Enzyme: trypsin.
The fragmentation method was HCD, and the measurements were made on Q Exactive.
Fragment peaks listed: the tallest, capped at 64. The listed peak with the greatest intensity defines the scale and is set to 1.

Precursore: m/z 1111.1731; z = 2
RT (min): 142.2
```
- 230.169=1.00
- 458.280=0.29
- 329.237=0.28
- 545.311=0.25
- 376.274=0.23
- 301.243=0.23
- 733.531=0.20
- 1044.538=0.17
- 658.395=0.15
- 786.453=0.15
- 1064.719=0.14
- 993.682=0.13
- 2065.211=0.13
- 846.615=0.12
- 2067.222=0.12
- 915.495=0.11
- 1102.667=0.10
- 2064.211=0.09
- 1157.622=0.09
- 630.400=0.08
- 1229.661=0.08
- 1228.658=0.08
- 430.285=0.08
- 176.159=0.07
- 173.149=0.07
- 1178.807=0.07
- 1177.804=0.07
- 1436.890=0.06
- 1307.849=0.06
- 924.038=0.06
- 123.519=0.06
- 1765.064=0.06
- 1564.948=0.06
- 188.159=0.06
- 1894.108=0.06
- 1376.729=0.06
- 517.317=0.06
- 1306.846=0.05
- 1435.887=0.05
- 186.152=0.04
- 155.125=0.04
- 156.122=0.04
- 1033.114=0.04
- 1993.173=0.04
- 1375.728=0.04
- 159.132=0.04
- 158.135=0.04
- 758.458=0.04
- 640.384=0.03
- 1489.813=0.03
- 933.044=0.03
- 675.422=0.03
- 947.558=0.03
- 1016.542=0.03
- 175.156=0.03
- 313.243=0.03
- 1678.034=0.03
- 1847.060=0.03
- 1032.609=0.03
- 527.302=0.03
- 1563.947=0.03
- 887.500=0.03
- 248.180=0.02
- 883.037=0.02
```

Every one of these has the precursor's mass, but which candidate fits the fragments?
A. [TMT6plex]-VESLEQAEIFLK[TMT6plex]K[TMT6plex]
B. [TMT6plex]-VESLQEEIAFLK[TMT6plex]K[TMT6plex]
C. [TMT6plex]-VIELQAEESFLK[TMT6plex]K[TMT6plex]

B, namely [TMT6plex]-VESLQEEIAFLK[TMT6plex]K[TMT6plex].

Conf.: 0.99
Fragment ions: 376.274 = y1 +K[TMT6plex], 733.531 = y2 +K[TMT6plex], 846.615 = y3 +L, 993.682 = y4 +F, 1064.719 = y5 +A, 1177.804 = y6 +I, 1306.846 = y7 +E, 1435.887 = y8 +E, 1563.947 = y9 +Q, 329.237 = b1 +[TMT6plex]-V, 458.280 = b2 +E, 545.311 = b3 +S, 658.395 = b4 +L, 786.453 = b5 +Q, 915.495 = b6 +E, 1044.538 = b7 +E, 1157.622 = b8 +I, 1228.658 = b9 +A, 1375.728 = b10 +F, 527.302 = b3-H2O, 640.384 = b4-H2O, 301.243 = a1, 430.285 = a2, 517.317 = a3, 630.400 = a4, 758.458 = a5, 887.500 = a6, 1016.542 = a7, 1102.667 = parent-NH3(2+), 230.169 = intact tag, 1178.807 = y6 M+1, 1229.661 = b9 M+1, 1307.849 = y7 M+1, 1376.729 = b10 M+1, 1436.890 = y8 M+1